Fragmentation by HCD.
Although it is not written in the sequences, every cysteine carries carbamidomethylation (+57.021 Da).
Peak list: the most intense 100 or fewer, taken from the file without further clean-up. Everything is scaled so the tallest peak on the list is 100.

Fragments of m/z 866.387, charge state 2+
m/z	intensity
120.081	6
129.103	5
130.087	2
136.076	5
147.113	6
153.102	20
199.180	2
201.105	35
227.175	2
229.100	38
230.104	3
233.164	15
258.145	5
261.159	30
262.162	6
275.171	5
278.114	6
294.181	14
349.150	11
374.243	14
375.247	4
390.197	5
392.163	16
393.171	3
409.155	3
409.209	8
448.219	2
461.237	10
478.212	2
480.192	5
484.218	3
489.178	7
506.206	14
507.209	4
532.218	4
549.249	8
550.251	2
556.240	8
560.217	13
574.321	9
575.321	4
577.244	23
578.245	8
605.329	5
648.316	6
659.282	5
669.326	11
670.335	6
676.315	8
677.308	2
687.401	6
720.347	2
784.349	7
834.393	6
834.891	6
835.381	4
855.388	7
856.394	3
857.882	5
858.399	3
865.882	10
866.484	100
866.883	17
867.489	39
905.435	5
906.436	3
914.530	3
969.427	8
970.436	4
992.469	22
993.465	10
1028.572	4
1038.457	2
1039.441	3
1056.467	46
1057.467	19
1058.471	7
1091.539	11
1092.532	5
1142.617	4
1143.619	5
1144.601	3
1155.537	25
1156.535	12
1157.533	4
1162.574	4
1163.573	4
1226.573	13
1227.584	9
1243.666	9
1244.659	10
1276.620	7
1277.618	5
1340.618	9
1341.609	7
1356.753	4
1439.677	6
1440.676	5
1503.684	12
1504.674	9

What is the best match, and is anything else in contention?
PMYNAVSNADLM(ox)DFK, 99%

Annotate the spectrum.
ion	m/z
y1	147.113
y2	294.181
y3	409.209
y4	556.240
y5	669.326
y6	784.349
y7	855.388
y8	969.427
y9	1056.467
y10	1155.537
y11	1226.573
y12	1340.618
y13	1503.684
b2	229.100
b3	392.163
b4	506.206
b5	577.244
b6	676.315
y1-H2O	129.103
y1-NH3	130.087
y5-CH4SO	605.329
y8-CH4SO	905.435
y9-CH4SO	992.469
y9-H2O	1038.457
y9-NH3	1039.441
y10-CH4SO	1091.539
y11-CH4SO	1162.574
y12-CH4SO	1276.620
y13-CH4SO	1439.677
b4-NH3	489.178
b5-NH3	560.217
b6-NH3	659.282
a2	201.105
a4	478.212
a5	549.249
a6	648.316
p-CH4SO++	834.393
p-NH3++	857.882
int. AVS	258.145
int. YN	278.114
int. YNA	349.150
int. MYN	409.155
int. YNAV	448.219
int. MYNA	480.192
Imm-F	120.081
Imm-Y	136.076
b2 M+1	230.104
b4 M+1	507.209
a5 M+1	550.251
b5 M+1	578.245
p-CH4SO++ M+1	834.891
y7 M+1	856.394
y8-CH4SO M+1	906.436
y8 M+1	970.436
y9-CH4SO M+1	993.465
y9 M+1	1057.467
y9 M+2	1058.471
y10 M+1	1156.535
y10 M+2	1157.533
y11-CH4SO M+1	1163.573
y11 M+1	1227.584
y12-CH4SO M+1	1277.618
y13-CH4SO M+1	1440.676

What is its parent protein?
Natriuretic peptides A (NPPA, P01160), residues 27 to 41.

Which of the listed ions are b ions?
b2, b3, b4, b5 and b6.

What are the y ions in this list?
y1, y2, y3, y4, y5, y6, y7, y8, y9, y10, y11, y12 and y13.

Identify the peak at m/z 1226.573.
m/z 1226.573 corresponds to y11, i.e. the last 11 residues (AVSNADLMDFK), charge 1+.